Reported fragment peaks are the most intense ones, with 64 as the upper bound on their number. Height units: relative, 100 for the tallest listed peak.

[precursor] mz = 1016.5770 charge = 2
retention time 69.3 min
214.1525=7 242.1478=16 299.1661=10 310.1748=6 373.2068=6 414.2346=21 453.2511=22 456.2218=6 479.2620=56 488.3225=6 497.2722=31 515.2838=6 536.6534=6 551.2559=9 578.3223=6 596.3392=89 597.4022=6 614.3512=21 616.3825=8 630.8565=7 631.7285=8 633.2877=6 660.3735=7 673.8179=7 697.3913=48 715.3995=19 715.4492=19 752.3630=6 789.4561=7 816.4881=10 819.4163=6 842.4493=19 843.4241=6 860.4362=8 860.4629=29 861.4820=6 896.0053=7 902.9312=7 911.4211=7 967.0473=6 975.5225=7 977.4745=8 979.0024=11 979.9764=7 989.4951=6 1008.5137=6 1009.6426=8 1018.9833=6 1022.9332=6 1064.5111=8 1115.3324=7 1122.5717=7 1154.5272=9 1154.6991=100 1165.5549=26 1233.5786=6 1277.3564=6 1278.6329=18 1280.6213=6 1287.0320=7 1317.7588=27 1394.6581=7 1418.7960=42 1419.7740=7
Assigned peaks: {"a2": 214.1525, "b2": 242.1478, "internal ATTV": 373.2068, "b4": 414.2346, "y4": 488.3225, "b5-H2O": 497.2722, "b5": 515.2838, "b6-H2O": 596.3392, "b6": 614.3512, "y5": 616.3825, "b7-H2O": 697.3913, "b7": 715.3995, "y6": 715.4492, "y7": 816.4881, "b8-H2O": 860.4629, "y16++": 896.0053, "b9": 975.5225, "y10": 1154.6991, "y11": 1317.7588, "y12": 1418.7960}
Assignment: [+57.0215]-AIATTVTYPLQTVQSILR
Confidence: likely, 70%
Could also be: anything else - unlikely, 30%

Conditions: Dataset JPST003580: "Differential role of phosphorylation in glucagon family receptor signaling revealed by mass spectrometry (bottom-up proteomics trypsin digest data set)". Taxonomy: Homo sapiens. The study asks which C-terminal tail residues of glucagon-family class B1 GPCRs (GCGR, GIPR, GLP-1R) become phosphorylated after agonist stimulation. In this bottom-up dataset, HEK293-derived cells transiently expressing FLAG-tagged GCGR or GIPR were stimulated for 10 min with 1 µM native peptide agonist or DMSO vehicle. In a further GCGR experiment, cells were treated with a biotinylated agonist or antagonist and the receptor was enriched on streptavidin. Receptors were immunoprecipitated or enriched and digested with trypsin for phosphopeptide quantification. Recorded for this sample: strain: FreeStyle 293-F; material: cells; treatment: biotinylated GCGR agonist; dose: 1 µM; time: 10 min. The proteins underwent trypsin digestion.